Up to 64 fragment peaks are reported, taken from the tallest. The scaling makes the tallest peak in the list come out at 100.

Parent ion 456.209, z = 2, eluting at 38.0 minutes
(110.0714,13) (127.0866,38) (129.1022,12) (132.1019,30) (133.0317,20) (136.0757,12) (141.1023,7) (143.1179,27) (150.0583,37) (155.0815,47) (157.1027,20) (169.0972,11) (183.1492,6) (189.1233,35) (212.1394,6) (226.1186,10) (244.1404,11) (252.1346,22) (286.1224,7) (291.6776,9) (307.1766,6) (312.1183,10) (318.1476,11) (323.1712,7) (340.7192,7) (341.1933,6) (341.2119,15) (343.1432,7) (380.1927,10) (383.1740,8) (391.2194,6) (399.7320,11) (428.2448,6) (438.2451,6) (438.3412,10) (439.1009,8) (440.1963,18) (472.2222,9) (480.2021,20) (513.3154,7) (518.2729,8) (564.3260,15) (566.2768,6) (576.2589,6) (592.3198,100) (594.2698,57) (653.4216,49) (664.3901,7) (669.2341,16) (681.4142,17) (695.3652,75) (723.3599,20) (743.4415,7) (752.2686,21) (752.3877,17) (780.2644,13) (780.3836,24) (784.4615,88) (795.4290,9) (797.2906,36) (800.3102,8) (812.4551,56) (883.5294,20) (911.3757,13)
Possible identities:
- GPPMGPGPAM (99%)
Backbone bonds with an ion: 6 of 9
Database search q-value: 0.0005
Source protein: Paraspeckle component 1 (PSPC1, Q8WXF1)
Position in protein: 434-443
Stretches of unproven order: G1-P2, P6-G7, P8-A9
Fragment assignments:
- b7, 594.27
- b2, 155.08
- a2, 127.09
- y1, 150.06
- b3, 252.13
- b5, 440.20
- y3, 318.15
- int(GPA), 226.12
- y5, 472.22
- b4, 383.17
- int(MGPG), 343.14
- int(PGPA), 323.17
- int(PMG), 286.12
- b7-H2O, 576.26
- a7, 566.28
Looks chimeric with: RSPPPGMGL (2+, m/z 456.24): y1 132.10, y2 189.12, b2 244.14, b3 341.19, b4 438.25, b6 592.32, b7 723.36, b8 780.38

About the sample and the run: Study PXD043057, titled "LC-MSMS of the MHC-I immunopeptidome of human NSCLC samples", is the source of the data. The sample was sourced from Homo sapiens. Frozen tumor tissue homogenized in CHAPS lysis buffer; MHC I complexes immunoprecipitated with W6/32 antibody beads, acid-eluted, peptides desalted on C18 stage tips; label-free nanoLC-MS/MS (C18, positive mode) on Q Exactive HF or Orbitrap Exploris 480. Recorded for this sample: material: lung tumor tissue; clinical group: non-small cell lung carcinoma; extract: MHC class I immunoprecipitation (W6/32), eluted peptides. Protease digestion: not performed.